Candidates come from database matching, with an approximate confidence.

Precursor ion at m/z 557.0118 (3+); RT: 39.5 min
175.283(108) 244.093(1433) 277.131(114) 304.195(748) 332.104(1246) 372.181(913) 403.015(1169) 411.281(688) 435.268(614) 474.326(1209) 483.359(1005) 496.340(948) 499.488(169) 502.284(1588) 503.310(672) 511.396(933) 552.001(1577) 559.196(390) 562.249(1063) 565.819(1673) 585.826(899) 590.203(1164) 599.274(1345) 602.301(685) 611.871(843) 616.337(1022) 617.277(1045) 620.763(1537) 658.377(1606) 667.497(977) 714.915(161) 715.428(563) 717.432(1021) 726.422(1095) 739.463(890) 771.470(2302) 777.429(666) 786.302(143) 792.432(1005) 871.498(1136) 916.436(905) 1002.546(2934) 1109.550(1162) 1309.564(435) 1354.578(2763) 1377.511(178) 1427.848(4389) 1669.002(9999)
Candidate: KLIALKPLNEFINR
Match confidence: high, 90%
PTMs: none | Theoretical neutral mass: 1668.0087 Da | Mass error: +2.9 ppm | Observed mass: 1668.014 Da
Fragment matches:
m/z 496.340: b9^2
m/z 565.819: y9^2
m/z 667.497: b6
m/z 1002.546: y8
m/z 1427.848: y12

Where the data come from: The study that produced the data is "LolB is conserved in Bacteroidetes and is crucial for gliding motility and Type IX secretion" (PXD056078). The sample comes from Flavobacterium johnsoniae. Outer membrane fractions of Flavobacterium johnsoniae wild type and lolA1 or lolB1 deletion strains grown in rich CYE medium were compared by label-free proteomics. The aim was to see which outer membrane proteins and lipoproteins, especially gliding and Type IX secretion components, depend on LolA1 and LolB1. Digestion of the proteins employed trypsin. What were the spectra measured on? timsTOF Pro.